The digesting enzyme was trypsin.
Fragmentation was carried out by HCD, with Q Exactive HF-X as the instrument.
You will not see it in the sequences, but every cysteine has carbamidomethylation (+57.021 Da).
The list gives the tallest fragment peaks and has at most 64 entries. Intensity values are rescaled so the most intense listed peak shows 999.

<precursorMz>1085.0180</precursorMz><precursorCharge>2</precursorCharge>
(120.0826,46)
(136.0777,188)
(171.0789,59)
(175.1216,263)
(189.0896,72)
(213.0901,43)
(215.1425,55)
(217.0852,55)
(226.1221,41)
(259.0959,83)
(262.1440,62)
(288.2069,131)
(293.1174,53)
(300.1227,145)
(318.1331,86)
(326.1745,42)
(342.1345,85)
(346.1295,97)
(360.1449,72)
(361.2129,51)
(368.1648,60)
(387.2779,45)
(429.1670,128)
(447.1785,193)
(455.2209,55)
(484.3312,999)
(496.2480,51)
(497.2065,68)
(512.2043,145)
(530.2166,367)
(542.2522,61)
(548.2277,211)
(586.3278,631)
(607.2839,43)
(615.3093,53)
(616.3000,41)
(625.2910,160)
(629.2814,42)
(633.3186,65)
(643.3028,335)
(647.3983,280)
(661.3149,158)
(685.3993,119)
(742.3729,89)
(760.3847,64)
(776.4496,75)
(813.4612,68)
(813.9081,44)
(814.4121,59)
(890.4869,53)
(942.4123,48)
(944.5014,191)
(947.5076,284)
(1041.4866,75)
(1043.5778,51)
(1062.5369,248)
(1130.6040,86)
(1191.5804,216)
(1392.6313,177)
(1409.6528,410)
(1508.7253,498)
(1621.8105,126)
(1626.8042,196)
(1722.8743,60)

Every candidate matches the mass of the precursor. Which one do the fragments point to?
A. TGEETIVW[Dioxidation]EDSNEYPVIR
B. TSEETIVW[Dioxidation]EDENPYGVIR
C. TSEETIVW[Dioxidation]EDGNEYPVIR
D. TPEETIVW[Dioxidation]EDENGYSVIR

Answer: C (TSEETIVW[Dioxidation]EDGNEYPVIR). b and y ions with a match: 6 for A, 15 for B, 18 for C and 3 for D.

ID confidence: highly likely
Annotated peaks: [(484.3312, "y4"), (1508.7253, "y12"), (1409.6528, "y11"), (530.2166, "b5-H2O"), (643.3028, "b6-H2O"), (947.5076, "y8"), (647.3983, "y5"), (175.1216, "y1"), (1062.5369, "y9"), (1191.5804, "y10"), (548.2277, "b5"), (447.1785, "b4"), (136.0777, "imm(Y)"), (1392.6313, "y11-NH3"), (661.3149, "b6"), (300.1227, "b3-H2O"), (288.2069, "y2"), (429.1670, "b4-H2O"), (1621.8105, "y13"), (346.1295, "int. SEE"), (742.3729, "b7-H2O"), (318.1331, "b3"), (342.1345, "int. EET-H2O"), (259.0959, "int. EE"), (360.1449, "int. EET"), (189.0896, "b2"), (633.3186, "a6"), (760.3847, "b7"), (171.0789, "b2-H2O"), (215.1425, "int. TI"), (217.0852, "int. SE"), (890.4869, "y7"), (293.1174, "int. EY"), (387.2779, "y3")]